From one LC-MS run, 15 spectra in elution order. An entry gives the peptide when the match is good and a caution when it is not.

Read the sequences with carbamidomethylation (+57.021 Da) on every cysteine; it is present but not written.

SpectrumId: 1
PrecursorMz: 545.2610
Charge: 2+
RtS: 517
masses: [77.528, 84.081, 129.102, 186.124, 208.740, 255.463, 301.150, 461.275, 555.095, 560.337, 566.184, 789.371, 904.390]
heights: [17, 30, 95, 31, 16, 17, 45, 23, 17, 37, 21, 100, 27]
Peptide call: GKDPDDLSSR 60%
Neutral mass: 1088.507 Da
What each peak is:
* 84.081 = K-NH3 immonium
* 186.124 = b(2)
* 301.150 = b(3)
* 789.371 = y(7)
* 904.390 = y(8)

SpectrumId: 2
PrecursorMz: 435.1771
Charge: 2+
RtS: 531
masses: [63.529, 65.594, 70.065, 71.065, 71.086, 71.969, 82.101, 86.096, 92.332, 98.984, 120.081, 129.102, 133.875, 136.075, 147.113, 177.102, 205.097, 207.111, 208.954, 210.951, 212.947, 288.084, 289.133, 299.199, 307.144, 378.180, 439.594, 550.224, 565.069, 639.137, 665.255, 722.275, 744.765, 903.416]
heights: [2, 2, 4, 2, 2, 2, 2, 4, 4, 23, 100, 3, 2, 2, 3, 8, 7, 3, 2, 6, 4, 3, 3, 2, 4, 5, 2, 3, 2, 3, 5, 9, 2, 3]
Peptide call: FGDGDACK 99%
Chemical formula: C35H52N10O14S
Calculated monoisotopic mass: 868.3385 Da
Neutral mass: 868.340 Da
What each peak is:
* 120.081 = F immonium
* 129.102 = y(1)-H2O
* 147.113 = y(1)
* 177.102 = a(2)
* 205.097 = b(2)
* 288.084 = internal-DGD
* 289.133 = y(2)-H2O
* 307.144 = y(2)
* 378.180 = y(3)
* 550.224 = y(5)
* 665.255 = y(6)
* 722.275 = y(7)

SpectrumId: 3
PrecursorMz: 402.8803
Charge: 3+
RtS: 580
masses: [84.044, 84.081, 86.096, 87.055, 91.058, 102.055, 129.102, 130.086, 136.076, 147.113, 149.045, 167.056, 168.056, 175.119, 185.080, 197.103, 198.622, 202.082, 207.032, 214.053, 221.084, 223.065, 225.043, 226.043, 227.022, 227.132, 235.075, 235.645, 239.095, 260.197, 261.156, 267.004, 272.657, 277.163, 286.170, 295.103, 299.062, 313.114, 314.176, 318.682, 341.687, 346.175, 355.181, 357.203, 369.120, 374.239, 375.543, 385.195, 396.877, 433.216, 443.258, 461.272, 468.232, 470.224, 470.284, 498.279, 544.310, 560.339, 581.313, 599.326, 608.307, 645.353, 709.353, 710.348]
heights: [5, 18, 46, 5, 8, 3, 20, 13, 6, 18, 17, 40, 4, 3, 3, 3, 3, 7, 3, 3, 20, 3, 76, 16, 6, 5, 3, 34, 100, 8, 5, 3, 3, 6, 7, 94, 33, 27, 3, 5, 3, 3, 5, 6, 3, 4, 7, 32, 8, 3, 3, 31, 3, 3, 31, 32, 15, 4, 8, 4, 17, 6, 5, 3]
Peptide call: GRGGGLTM[Oxidation]SNLK 99%
Chemical formula: C48H87N17O17S
Calculated monoisotopic mass: 1205.6187 Da
Neutral mass: 1205.619 Da
What each peak is:
* 84.081 = K-NH3 immonium
* 86.096 = L/I immonium
* 87.055 = N immonium
* 129.102 = y(1)-H2O
* 130.086 = y(1)-NH3
* 147.113 = y(1)
* 197.103 = b(2)-NH3
* 260.197 = y(2)
* 346.175 = y(6)-H2O++
* 355.181 = y(6)++
* 374.239 = y(3)
* 385.195 = b(5)
* 396.877 = p-H2O+++
* 443.258 = y(4)-H2O
* 461.272 = y(4)
* 470.284 = a(6)
* 498.279 = b(6)
* 544.310 = y(5)-CH4SO
* 581.313 = b(7)-H2O
* 599.326 = b(7)
* 608.307 = y(5)
* 645.353 = y(6)-CH4SO
* 709.353 = y(6)

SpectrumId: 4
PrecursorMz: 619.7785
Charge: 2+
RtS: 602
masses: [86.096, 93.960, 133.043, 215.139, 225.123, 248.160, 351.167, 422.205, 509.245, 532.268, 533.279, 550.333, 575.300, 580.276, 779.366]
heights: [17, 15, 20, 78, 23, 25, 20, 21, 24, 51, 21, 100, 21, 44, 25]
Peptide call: ELGCAQATCTK 90%
Chemical formula: C48H83N15O19S2
Calculated monoisotopic mass: 1237.5431 Da
Neutral mass: 1237.542 Da
What each peak is:
* 86.096 = L/I immonium
* 133.043 = C(cam) immonium
* 215.139 = a(2)
* 225.123 = b(2)-H2O
* 248.160 = y(2)
* 509.245 = y(4)
* 580.276 = y(5)
* 779.366 = y(7)

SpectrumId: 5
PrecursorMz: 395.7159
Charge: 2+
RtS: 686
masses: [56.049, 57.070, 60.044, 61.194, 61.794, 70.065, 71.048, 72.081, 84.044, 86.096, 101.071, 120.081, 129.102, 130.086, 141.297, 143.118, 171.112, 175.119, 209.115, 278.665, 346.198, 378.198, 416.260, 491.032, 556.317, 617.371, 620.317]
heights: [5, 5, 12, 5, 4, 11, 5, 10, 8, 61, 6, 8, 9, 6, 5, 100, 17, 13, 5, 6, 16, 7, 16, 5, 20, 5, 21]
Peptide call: GLGM[Oxidation]QIR 85%
Chemical formula: C32H59N11O10S
Calculated monoisotopic mass: 789.4167 Da
Neutral mass: 789.417 Da
What each peak is:
* 84.044 = Q-NH3 immonium
* 86.096 = L/I immonium
* 101.071 = Q immonium
* 143.118 = a(2)
* 171.112 = b(2)
* 175.119 = y(1)
* 416.260 = y(3)
* 556.317 = y(5)-CH4SO
* 620.317 = y(5)

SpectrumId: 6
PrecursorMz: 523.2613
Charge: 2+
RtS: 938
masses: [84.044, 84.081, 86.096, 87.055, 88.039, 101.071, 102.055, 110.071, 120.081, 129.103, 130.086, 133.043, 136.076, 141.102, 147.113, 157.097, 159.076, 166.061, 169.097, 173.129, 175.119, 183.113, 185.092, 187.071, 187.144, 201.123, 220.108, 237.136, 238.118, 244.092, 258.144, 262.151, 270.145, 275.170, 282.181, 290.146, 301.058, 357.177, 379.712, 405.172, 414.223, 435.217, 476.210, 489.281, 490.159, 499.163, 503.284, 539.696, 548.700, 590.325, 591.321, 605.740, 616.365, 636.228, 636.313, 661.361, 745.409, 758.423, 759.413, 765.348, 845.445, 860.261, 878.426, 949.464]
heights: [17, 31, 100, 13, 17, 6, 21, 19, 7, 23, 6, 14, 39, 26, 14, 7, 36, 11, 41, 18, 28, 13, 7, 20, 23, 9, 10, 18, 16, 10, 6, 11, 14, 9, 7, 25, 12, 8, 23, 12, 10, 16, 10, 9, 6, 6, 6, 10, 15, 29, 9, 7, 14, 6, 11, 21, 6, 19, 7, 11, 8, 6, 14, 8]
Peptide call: DANELDLQK 99%
Chemical formula: C43H72N12O18
Calculated monoisotopic mass: 1044.5088 Da
Neutral mass: 1044.508 Da
What each peak is:
* 84.044 = E-H2O immonium
* 84.081 = K-NH3 immonium
* 86.096 = L/I immonium
* 87.055 = N immonium
* 88.039 = a(1)
* 101.071 = Q immonium
* 102.055 = E immonium
* 129.103 = y(1)-H2O
* 130.086 = y(1)-NH3
* 147.113 = y(1)
* 159.076 = a(2)
* 187.071 = b(2)
* 258.144 = y(2)-NH3
* 275.170 = y(2)
* 357.177 = internal-NEL
* 503.284 = y(4)
* 616.365 = y(5)
* 745.409 = y(6)

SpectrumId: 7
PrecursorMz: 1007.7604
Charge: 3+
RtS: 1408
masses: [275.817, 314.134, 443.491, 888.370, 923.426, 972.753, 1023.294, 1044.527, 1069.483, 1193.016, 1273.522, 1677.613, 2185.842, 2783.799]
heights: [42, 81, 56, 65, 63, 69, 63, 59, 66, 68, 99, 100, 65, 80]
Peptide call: SPEYCCSGAYATPSSCRPSVYSEMFK 60%
Neutral mass: 3020.259 Da
What each peak is:
* 314.134 = b(3)
* 1069.483 = y(19)++
* 1193.016 = y(21)++

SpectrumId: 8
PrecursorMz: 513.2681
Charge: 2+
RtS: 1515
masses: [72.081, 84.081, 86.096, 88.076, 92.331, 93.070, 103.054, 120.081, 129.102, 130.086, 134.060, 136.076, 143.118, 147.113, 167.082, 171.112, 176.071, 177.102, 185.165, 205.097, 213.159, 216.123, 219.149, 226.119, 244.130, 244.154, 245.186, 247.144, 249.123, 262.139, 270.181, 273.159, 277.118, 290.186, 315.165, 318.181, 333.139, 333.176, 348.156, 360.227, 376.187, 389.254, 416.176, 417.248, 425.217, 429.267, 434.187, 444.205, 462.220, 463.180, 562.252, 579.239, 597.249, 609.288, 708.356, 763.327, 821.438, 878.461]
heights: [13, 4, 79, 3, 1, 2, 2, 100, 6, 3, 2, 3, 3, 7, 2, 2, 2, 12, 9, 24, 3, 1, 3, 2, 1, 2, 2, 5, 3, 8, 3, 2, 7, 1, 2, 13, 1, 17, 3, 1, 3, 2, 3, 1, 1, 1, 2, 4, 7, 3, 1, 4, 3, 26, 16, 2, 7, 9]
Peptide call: FGLVFEADK 99%
Chemical formula: C49H72N10O14
Calculated monoisotopic mass: 1024.5229 Da
Neutral mass: 1024.522 Da
What each peak is:
* 72.081 = V immonium
* 84.081 = K-NH3 immonium
* 86.096 = L/I immonium
* 120.081 = F immonium
* 129.102 = y(1)-H2O
* 130.086 = y(1)-NH3
* 143.118 = internal-GL-CO
* 147.113 = y(1)
* 171.112 = internal-GL
* 177.102 = a(2)
* 185.165 = internal-LV-CO
* 205.097 = b(2)
* 213.159 = internal-LV
* 219.149 = internal-VF-CO
* 244.130 = y(2)-H2O
* 247.144 = internal-VF
* 249.123 = internal-FE-CO
* 262.139 = y(2)
* 270.181 = internal-GLV
* 277.118 = internal-FE
* 290.186 = a(3)
* 315.165 = y(3)-H2O
* 318.181 = b(3)
* 333.176 = y(3)
* 348.156 = internal-FEA
* 360.227 = internal-LVF
* 376.187 = internal-VFE
* 389.254 = a(4)
* 417.248 = b(4)
* 444.205 = y(4)-H2O
* 462.220 = y(4)
* 463.180 = internal-FEAD
* 609.288 = y(5)
* 708.356 = y(6)
* 821.438 = y(7)
* 878.461 = y(8)

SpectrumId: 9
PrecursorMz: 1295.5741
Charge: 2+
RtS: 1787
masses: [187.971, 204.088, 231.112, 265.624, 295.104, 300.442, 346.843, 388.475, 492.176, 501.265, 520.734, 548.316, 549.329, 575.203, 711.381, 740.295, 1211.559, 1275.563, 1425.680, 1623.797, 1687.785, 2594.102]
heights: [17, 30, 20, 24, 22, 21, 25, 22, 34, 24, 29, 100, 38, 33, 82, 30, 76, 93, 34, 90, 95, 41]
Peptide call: FTFGDGDYPTTISM[Oxidation]TNDYPIYR 60%
Neutral mass: 2589.134 Da
What each peak is:
* 231.112 = b(2)-H2O
* 548.316 = y(4)
* 711.381 = y(5)
* 740.295 = b(7)
* 1211.559 = y(10)-CH4SO
* 1275.563 = y(10)
* 1623.797 = y(14)-CH4SO
* 1687.785 = y(14)

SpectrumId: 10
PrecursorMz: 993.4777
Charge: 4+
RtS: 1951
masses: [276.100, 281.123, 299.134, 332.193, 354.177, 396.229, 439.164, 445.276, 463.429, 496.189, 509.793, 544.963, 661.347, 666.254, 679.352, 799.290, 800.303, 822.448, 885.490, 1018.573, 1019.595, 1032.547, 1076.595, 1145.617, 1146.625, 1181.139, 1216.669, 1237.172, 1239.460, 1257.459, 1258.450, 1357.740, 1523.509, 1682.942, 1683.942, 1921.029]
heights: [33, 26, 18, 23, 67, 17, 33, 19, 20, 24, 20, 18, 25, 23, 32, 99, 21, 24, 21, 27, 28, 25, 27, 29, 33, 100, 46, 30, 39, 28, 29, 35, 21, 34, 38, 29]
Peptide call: M[Oxidation]QYGSTDPNSCPQQPLMVTHPNLAAPTPVMFVLANK 90%
Chemical formula: C173H272N46O53S4
Calculated monoisotopic mass: 3969.8886 Da
Neutral mass: 3969.882 Da
What each peak is:
* 276.100 = b(2)
* 281.123 = internal-PNS-H2O
* 299.134 = internal-PNS
* 332.193 = y(3)
* 354.177 = internal-PQQ
* 439.164 = b(3)
* 445.276 = y(4)
* 496.189 = b(4)
* 509.793 = y(9)++
* 666.254 = b(6)-H2O
* 799.290 = b(7)
* 822.448 = y(7)
* 1018.573 = y(9)
* 1181.139 = y(22)++
* 1216.669 = y(11)
* 1239.460 = b(11)-H2O
* 1257.459 = b(11)
* 1357.740 = y(25)++
* 1682.942 = y(16)
* 1683.942 = y(16) iso1
* 1921.029 = y(18)

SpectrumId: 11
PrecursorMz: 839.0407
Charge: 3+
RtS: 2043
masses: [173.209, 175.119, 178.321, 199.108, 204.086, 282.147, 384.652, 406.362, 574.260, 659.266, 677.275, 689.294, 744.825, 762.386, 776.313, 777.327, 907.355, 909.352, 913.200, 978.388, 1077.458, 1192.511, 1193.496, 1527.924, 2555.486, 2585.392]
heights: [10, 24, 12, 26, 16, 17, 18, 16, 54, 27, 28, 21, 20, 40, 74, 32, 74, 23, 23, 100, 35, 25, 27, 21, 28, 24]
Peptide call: LPTTWYPESFTDVAMSDMHMR 90%
Chemical formula: C111H163N27O34S3
Calculated monoisotopic mass: 2514.1018 Da
Neutral mass: 2514.100 Da
What each peak is:
* 175.119 = y(1)
* 199.108 = internal-PT
* 574.260 = y(4)
* 677.275 = internal-PESFTD
* 689.294 = y(5)
* 762.386 = b(6)
* 776.313 = y(6)
* 907.355 = y(7)
* 978.388 = y(8)
* 1077.458 = y(9)
* 1192.511 = y(10)

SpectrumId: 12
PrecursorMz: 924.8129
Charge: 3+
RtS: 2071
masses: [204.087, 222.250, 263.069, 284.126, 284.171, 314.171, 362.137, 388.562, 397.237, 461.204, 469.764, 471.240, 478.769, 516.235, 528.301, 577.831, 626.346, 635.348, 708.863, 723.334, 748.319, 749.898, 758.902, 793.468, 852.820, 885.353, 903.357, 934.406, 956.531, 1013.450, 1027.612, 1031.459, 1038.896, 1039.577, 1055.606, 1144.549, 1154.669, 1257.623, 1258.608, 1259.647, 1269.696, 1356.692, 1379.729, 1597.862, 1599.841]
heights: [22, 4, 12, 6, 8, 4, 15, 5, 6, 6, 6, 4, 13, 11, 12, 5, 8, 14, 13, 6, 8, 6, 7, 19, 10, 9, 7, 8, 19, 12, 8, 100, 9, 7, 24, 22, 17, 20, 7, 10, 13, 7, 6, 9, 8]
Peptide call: QQRPLAVYVVDM[Oxidation]VLLPGEMFGEHK 90%
Chemical formula: C125H198N32O35S2
Calculated monoisotopic mass: 2771.4139 Da
Neutral mass: 2771.417 Da
What each peak is:
* 263.069 = internal-DM[Oxidation]
* 284.126 = internal-PGE
* 284.171 = y(2)
* 314.171 = internal-VVD
* 362.137 = internal-VDM[Oxidation]
* 397.237 = b(7)++
* 461.204 = internal-VVDM[Oxidation]
* 469.764 = b(8)-H2O++
* 478.769 = b(8)++
* 516.235 = y(9)++
* 528.301 = b(9)++
* 577.831 = b(10)++
* 626.346 = b(11)-H2O++
* 635.348 = b(11)++
* 708.863 = b(12)++
* 749.898 = b(13)-NH3++
* 793.468 = b(7)
* 934.406 = y(8)
* 956.531 = b(8)
* 1013.450 = y(9)-H2O
* 1031.459 = y(9)
* 1055.606 = b(9)
* 1144.549 = y(10)
* 1154.669 = b(10)
* 1257.623 = y(11)
* 1269.696 = b(11)
* 1356.692 = y(12)

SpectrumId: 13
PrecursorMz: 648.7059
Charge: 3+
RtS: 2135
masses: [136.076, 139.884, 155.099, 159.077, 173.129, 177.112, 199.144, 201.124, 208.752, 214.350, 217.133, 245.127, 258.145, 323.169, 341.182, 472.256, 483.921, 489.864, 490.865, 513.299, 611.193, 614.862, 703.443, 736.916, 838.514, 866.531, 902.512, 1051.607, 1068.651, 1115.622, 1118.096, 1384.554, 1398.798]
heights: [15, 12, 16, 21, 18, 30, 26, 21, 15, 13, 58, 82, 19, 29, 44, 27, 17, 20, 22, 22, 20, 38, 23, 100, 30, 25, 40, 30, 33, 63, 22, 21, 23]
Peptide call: TGISIPFINVLELRPM[Oxidation]K 90%
Chemical formula: C89H150N22O24S
Calculated monoisotopic mass: 1943.0914 Da
Neutral mass: 1943.096 Da
What each peak is:
* 159.077 = b(2)
* 258.145 = internal-GIS
* 341.182 = b(4)-H2O
* 472.256 = internal-PFIN
* 614.862 = y(10)++
* 736.916 = y(12)++
* 838.514 = y(7)-CH4SO
* 902.512 = y(7)
* 1115.622 = y(9)

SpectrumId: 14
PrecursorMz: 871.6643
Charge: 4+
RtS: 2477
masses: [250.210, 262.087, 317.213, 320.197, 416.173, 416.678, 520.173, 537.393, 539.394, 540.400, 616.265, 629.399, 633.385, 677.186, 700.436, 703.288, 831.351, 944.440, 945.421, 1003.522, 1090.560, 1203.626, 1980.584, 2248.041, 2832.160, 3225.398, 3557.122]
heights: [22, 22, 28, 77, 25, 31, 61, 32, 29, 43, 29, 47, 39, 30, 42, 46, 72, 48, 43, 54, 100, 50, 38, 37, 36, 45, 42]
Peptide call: TCCPALAGLVESSPQCLCYLLSGDMAAQLGIK 90%
Chemical formula: C147H243N39O48S5
Calculated monoisotopic mass: 3482.6376 Da
Neutral mass: 3482.628 Da
What each peak is:
* 262.087 = b(2)
* 317.213 = y(3)
* 629.399 = y(6)
* 700.436 = y(7)
* 703.288 = b(6)
* 831.351 = b(8)
* 944.440 = b(9)
* 1003.522 = y(10)
* 1090.560 = y(11)
* 1203.626 = y(12)

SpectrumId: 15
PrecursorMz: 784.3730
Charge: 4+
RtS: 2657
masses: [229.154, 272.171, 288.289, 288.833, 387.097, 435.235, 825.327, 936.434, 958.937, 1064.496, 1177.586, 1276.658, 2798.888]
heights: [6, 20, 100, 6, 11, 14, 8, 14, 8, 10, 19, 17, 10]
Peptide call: ECDVYGTVDFIFGNAAVVLQNCNLYPR 60%
Neutral mass: 3133.463 Da
What each peak is:
* 272.171 = y(2)
* 387.097 = b(3)-H2O
* 435.235 = y(3)
* 936.434 = y(7)
* 1064.496 = y(8)
* 1177.586 = y(9)
* 1276.658 = y(10)

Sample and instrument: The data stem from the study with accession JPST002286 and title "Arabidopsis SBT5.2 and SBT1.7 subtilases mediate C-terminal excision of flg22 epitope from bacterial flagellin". The sample: organism: Arabidopsis thaliana; strain: Columbia; material: native 2D gel piece of submerged culture medium; genotype: wild type; medium: B5 liquid medium with 1% sucrose; extract: in-gel Lys-C/trypsin digest; in-gel activity: highest active spot. Proteolysis: trypsin. Peptides were fragmented with HCD and the spectra were recorded on Q Exactive.